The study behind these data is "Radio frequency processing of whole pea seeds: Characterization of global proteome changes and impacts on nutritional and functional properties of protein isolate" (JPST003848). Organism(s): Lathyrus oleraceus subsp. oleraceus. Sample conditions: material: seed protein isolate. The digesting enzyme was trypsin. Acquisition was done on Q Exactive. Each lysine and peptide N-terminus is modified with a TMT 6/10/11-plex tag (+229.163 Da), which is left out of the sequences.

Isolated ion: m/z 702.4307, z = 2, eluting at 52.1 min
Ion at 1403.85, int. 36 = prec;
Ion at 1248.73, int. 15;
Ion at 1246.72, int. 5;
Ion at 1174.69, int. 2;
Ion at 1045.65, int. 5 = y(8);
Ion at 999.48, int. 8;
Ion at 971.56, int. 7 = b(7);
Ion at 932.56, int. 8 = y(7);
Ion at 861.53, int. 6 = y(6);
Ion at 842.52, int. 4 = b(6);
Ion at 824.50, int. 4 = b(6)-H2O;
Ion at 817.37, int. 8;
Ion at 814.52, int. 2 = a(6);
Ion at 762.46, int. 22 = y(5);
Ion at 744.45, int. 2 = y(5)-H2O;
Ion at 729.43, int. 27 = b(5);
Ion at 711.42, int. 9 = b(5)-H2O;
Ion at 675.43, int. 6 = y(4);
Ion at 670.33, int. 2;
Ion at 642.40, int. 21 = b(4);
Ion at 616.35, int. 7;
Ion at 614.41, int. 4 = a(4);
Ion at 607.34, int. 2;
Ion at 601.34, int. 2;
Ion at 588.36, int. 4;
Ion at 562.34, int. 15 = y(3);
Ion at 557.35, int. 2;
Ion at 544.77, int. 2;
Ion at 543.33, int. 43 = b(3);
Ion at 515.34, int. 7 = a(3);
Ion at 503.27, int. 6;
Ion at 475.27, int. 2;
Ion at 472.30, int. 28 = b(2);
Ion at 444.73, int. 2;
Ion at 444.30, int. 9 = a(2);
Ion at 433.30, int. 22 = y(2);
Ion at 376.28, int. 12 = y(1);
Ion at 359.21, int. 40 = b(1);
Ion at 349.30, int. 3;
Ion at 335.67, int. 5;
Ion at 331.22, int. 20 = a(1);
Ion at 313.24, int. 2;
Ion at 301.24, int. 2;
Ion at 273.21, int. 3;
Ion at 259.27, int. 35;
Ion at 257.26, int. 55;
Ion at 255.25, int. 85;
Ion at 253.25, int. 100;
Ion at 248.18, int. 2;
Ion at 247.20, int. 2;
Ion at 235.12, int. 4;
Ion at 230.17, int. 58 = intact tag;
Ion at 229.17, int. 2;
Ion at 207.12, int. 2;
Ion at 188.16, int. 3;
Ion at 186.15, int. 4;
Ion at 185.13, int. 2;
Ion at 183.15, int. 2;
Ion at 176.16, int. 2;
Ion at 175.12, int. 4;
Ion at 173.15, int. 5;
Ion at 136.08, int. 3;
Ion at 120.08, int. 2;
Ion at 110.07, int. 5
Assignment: ELAVSIEGK
Est. probability: 0.99
PTMs: only the fixed ones
Elemental formula: C57[13C]8H112N12[15N]2O19
Calculated monoisotopic mass: 1402.8437 Da
Precursor mass error: +2.2 ppm
Matched intensity: 51%
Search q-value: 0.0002
From protein: T-complex protein 1 subunit eta (KIW84_020727, A0A9D4YAC2)
Position in protein: 141-149
Protein's organism: Pisum sativum